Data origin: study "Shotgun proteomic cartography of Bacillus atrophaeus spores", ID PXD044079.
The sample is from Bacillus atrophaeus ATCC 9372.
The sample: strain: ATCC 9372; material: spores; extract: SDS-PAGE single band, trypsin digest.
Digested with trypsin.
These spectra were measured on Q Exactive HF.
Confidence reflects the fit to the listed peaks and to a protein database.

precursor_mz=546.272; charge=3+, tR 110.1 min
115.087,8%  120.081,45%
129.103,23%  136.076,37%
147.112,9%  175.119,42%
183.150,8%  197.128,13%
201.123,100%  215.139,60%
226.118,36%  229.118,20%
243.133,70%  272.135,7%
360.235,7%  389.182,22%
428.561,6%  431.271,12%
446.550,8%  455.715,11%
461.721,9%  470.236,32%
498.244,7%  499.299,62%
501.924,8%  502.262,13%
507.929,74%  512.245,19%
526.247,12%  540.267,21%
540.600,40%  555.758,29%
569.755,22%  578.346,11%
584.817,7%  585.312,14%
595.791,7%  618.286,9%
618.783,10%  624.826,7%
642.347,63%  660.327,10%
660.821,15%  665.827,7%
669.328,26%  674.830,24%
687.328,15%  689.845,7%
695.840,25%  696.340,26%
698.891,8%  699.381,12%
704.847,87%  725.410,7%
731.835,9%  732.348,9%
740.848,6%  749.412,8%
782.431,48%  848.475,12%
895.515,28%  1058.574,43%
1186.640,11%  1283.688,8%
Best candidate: DIAFVSGPLAEPINR, carrying a calcium ion in place of two protons (+37.947 Da) at an undetermined site (toss-up, 40%)
Assigned peaks: 175.119 [y1], 499.299 [y4], 595.791 [y11(2+)], 669.328 [y12(2+)], 704.847 [y13(2+)], 470.236 [y13(3+)], 507.929 [y14(3+)], 229.118 [b2], 272.135 [y2-17], 660.327 [y12-18(2+)], 660.821 [y12-17(2+)], 695.840 [y13-18(2+)], 201.123 [a2], 540.267 [p-18(3+)], 540.600 [p-17(3+)], 120.081 [imm(F)], 696.340 [y13-18(2+) 13C]